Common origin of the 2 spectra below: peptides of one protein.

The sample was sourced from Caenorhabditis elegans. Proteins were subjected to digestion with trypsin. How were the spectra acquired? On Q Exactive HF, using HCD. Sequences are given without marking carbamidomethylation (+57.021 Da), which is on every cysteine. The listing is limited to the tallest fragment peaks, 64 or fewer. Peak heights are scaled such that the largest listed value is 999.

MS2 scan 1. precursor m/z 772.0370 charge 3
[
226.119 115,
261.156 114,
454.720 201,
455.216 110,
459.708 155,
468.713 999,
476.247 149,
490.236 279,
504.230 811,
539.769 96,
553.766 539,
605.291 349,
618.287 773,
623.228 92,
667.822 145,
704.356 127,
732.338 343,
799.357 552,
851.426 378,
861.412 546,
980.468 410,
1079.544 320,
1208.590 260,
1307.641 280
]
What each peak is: 261.156 = y2, 476.247 = y5, 605.291 = y6, 704.356 = y7, 851.426 = y8, 980.468 = y9, 1079.544 = y10, 1208.590 = y11, 1307.641 = y12, 799.357 = b7, 468.713 = b8 2+, 504.230 = b9 2+, 553.766 = b10 2+, 618.287 = b11 2+, 667.822 = b12 2+, 732.338 = b13 2+, 459.708 = b8-H2O 2+
Top candidate: EGERPTEHAVEVEFVEGSANK
How sure: 99%

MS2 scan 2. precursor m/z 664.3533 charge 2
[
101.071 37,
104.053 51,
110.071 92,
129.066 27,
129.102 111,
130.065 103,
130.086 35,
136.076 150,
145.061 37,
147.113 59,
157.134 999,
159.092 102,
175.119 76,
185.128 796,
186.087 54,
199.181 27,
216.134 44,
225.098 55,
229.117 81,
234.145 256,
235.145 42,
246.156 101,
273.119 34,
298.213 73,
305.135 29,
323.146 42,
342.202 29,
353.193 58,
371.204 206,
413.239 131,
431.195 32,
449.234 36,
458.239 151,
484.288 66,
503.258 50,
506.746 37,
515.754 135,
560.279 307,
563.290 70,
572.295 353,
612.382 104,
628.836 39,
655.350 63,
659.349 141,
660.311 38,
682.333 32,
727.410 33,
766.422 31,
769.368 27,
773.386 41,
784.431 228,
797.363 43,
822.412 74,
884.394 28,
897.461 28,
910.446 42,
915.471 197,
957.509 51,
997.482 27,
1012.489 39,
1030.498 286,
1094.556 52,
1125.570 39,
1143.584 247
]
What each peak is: 147.113 = y1, 234.145 = y2, 371.204 = y3, 484.288 = y4, 612.382 = y5, 727.410 = y6, 784.431 = y7, 915.471 = y8, 458.239 = y8 2+, 1030.498 = y9, 515.754 = y9 2+, 1143.584 = y10, 572.295 = y10 2+, 628.836 = y11 2+, 185.128 = b2, 298.213 = b3, 413.239 = b4, 957.509 = b9, 129.102 = y1-H2O, 130.086 = y1-NH3, 216.134 = y2-H2O, 353.193 = y3-H2O, 766.422 = y7-H2O, 897.461 = y8-H2O, 449.234 = y8-H2O 2+, 1012.489 = y9-H2O, 506.746 = y9-H2O 2+, 1125.570 = y10-H2O, 563.290 = y10-H2O 2+, 157.134 = a2, 655.350 = p-H2O 2+, 225.098 = int(HS), 229.117 = int(LD), 342.202 = int(ILD), 104.053 = imm M, 110.071 = imm H
Top candidate: AILDMGDKIHSK
How sure: 99%

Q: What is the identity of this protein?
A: Propionyl-CoA carboxylase alpha chain, mitochondrial (pcca-1, Q19842).

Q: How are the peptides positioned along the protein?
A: AILDMGDKIHSK (156-167), EGERPTEHAVEVEFVEGSANK (557-577).

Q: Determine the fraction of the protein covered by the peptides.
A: Out of 724 residues, 33; that is 5%.